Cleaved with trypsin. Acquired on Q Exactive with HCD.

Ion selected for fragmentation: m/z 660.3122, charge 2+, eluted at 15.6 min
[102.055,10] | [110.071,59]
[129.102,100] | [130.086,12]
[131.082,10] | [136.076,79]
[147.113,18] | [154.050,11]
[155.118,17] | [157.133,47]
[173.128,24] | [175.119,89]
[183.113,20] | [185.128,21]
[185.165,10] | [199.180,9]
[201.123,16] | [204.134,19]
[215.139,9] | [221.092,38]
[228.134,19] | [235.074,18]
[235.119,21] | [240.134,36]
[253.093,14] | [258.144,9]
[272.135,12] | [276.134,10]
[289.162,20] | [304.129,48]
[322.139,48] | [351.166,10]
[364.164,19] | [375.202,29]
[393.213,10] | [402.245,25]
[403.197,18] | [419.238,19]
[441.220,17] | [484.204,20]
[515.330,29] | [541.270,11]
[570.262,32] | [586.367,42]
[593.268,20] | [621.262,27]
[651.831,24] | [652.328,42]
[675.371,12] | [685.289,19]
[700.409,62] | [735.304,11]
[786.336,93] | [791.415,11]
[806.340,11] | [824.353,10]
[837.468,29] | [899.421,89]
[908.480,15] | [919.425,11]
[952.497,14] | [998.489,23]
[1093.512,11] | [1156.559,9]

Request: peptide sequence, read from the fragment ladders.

A neutral mass of 1318.610 Da follows from the precursor at m/z 660.3122 with charge 2+.

y-ion series, C-terminus onward, starting at 19.018 (water plus a proton):
y1 175.119: +156.101 = R
y3 441.220: +266.101 = tentatively E + H, order unknown
y4 570.262: +129.042 = E
y5 685.289: +115.027 = D
y6 786.336: +101.047 = T
y7 899.421: +113.085 = L/I
y8 998.489: +99.068 = V
y10 1156.559: +158.070 = tentatively A + S, or G + T, order unknown
From the final y ion to the full peptide (MH+): 163.06 = Y

b series, N-terminal end first, starting from the mass of a proton (1.007):
b2 221.092: +220.085 = tentatively G + Y, order unknown
b3 322.139: +101.047 = T

b 221.092 plus y 1156.559 differs from the neutral mass plus two protons by 57.03 = G

Combined: YGTVLTDE[gap 266.101]R. These steps give only the mass of each gap. L = Leu or Ile.

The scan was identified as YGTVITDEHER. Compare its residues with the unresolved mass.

266.101 = HE (calculated 266.102)
The peptide's calculated mass is 1318.615 Da.

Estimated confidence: highly likely, 90%
Annotation: imm E 102.055 | imm H 110.071 | imm Y 136.076 | y1 175.119 | b2 221.092 | int GTV-H2O 240.134 | int GTV 258.144 | b3-H2O 304.129 | b3 322.139 | b4-H2O 403.197 | y3 441.220 | y9-H2O++ 541.270 | y4 570.262 | y5 685.289 | y6 786.336 | y7 899.421 | y8 998.489 | y10 1156.559